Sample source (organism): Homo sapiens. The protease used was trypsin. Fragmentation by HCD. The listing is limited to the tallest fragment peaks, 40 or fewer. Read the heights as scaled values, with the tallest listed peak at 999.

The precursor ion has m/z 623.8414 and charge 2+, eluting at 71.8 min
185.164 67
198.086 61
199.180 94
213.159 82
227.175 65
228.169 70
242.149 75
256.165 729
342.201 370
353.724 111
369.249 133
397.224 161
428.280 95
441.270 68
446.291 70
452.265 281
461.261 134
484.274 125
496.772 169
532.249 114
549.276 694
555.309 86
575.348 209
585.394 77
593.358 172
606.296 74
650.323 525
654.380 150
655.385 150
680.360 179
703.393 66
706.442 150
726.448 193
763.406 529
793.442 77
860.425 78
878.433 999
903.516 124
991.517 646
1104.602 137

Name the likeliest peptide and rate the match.
(+43.01)-VILDLTPNYR - 99%

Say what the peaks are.
199.180 [internal-IL-CO], 227.175 [internal-IL], 228.169 [a2], 256.165 [b2], 342.201 [internal-ILD], 369.249 [b3], 484.274 [b4], 532.249 [y4-NH3], 549.276 [y4], 650.323 [y5], 763.406 [y6], 860.425 [y7-H2O], 878.433 [y7], 991.517 [y8], 1104.602 [y9]

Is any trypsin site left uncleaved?
No.

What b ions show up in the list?
b2, b3 and b4.